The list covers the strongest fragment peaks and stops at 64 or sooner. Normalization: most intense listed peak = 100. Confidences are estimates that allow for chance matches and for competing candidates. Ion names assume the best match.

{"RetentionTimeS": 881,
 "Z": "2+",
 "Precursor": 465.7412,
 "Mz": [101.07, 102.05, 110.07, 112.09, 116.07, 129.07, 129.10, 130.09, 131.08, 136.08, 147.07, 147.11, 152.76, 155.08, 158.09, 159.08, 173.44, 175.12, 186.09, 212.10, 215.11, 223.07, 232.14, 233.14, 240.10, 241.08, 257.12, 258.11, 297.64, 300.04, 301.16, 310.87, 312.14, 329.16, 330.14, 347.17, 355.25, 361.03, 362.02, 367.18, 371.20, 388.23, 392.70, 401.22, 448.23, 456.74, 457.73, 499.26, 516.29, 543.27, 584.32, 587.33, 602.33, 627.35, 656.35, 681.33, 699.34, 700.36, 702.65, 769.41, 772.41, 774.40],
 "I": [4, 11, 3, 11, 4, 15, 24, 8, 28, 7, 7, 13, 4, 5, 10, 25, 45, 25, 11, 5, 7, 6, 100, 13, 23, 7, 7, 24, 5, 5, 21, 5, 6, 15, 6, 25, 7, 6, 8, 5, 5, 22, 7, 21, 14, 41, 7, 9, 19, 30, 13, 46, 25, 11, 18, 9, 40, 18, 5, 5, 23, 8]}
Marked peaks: 101.07 imm(Q), 112.09 imm(R-NH3), 129.07 internal AG, 131.08 a2, 158.09 y1-NH3, 159.08 b2, 175.12 y1, 186.09 internal GQ, 215.11 y2-NH3, 232.14 y2, 257.12 internal AGQ, 371.20 y4-NH3, 388.23 y4, 456.74 parent-H2O^2+, 499.26 y5-NH3, 516.29 y5, 587.33 y6, 681.33 b8-H2O, 699.34 b8, 772.41 y8
Sequence: SAGQAQGVGR, probability 99%
Formula: C36H63N15O14
Monoisotopic mass: 929.4679 Da
Precursor error: -0.0 ppm
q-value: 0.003
Taxon: Fusobacterium nucleatum
Termini: one end was not made by the enzyme
Residues the ladder does not order: S1-A2, G3-Q4, G7-V8

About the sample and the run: Material from Fusobacterium nucleatum subsp. nucleatum ATCC 23726 was analysed. Sample details: strain: ATCC 23726. Cleaved with trypsin. Fragmentation by HCD; spectra measured on Orbitrap Fusion.